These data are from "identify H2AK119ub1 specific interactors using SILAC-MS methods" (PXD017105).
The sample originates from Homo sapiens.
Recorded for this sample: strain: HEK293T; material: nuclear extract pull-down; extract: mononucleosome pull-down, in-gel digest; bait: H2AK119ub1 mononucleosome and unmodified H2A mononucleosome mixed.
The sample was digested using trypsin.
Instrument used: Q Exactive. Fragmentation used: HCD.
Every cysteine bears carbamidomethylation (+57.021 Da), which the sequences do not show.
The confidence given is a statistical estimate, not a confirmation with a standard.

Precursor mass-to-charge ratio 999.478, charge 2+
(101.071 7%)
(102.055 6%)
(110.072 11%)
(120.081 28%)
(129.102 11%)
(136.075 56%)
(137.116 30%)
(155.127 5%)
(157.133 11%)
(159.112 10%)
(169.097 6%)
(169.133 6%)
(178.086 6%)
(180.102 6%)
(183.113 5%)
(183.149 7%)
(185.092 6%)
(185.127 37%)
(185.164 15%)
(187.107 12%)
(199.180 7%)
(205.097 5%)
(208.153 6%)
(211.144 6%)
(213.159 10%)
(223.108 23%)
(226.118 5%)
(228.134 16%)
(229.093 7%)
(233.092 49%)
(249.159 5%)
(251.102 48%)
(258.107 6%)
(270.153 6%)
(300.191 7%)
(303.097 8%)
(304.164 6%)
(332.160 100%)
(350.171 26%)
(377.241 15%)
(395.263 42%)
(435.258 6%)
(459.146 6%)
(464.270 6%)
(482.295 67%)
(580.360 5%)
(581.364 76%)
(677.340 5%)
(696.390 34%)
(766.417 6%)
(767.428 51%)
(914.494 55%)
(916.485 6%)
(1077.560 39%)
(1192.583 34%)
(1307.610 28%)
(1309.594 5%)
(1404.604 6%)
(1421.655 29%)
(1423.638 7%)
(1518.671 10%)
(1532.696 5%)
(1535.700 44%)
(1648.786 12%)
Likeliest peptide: YSVLNNDDYFADVSPLR[Label:13C(6)15N(4)] (99%)
Molecular formula: C83[13C]6H130N18[15N]4O30
Calculated monoisotopic mass: 1996.9406 Da
Bond coverage: 14 of 16
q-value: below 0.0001
Source protein: Lysine-rich nucleolar protein 1 (KNOP1, Q1ED39)
Position in protein: 29-45
Taxon: Homo sapiens
Precursor neutral mass: 1996.941 Da
Order taken from the database: Y1-S2, P15-L16
Fragment assignments: y1 (185.127), y3 (395.263), y4 (482.295), y5 (581.364), y6 (696.390), y7 (767.428), y8 (914.494), y9 (1077.560), y10 (1192.583), y11 (1307.610), y12 (1421.655), y13 (1535.700), y14 (1648.786), b2 (251.102), b3 (350.171), y13-17 (1518.671), b2-18 (233.092), b3-18 (332.160), a2 (223.108), internal SV-28 (159.112), internal SV-18 (169.097), internal PL-28 (183.149), internal SP (185.092), internal VL-28 (185.164), internal SV (187.107), internal PL (211.144), internal VL (213.159), internal LN (228.134), internal NN (229.093), internal SVL (300.191), internal NNDD (459.146), immonium F (120.081), immonium Y (136.075)